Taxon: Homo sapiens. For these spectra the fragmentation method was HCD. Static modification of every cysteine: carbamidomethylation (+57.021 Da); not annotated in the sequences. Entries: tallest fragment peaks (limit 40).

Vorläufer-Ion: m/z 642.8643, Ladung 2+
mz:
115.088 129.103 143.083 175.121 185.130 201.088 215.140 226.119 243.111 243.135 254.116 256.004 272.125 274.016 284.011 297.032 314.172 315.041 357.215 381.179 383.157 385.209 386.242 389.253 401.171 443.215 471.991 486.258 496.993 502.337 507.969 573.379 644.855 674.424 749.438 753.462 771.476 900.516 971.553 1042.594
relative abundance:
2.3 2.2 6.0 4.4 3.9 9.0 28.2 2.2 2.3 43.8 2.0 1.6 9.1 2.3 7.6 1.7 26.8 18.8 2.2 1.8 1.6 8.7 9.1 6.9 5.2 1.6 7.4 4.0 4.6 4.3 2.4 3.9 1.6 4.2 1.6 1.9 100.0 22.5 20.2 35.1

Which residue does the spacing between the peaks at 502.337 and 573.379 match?
Subtraction gives 71.042, which matches the residue mass of alanine (A) (71.037).

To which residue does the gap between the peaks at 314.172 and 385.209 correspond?
The spacing of 71.037 matches alanine (A), whose residue mass is 71.037.

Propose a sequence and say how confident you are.
* LEAAEPTALLTR, secure

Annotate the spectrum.
115.088 = int AA-CO, 143.083 = int AA, 175.121 = y_1+, 185.130 = int AL, 201.088 = int EA, 215.140 = a_2+, 243.135 = b_2+, 254.116 = int EAA-H2O, 272.125 = int EAA, 314.172 = b_3+, 357.215 = a_4+, 385.209 = b_4+, 386.242 = y_7++, 389.253 = y_3+, 401.171 = int EAAE, 502.337 = y_4+, 573.379 = y_5+, 674.424 = y_6+, 753.462 = y_7-H2O+, 771.476 = y_7+, 900.516 = y_8+, 971.553 = y_9+, 1042.594 = y_10+

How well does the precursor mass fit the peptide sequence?
The error is +4.3 ppm relative to the theoretical m/z of 642.8615.

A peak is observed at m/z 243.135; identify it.
The identity of the m/z 243.135 peak is b_2+: the first 2 residues (LE), charge 1+.

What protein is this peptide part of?
Oxysterols receptor LXR-alpha (NR1H3, Q13133), residues 58 to 69.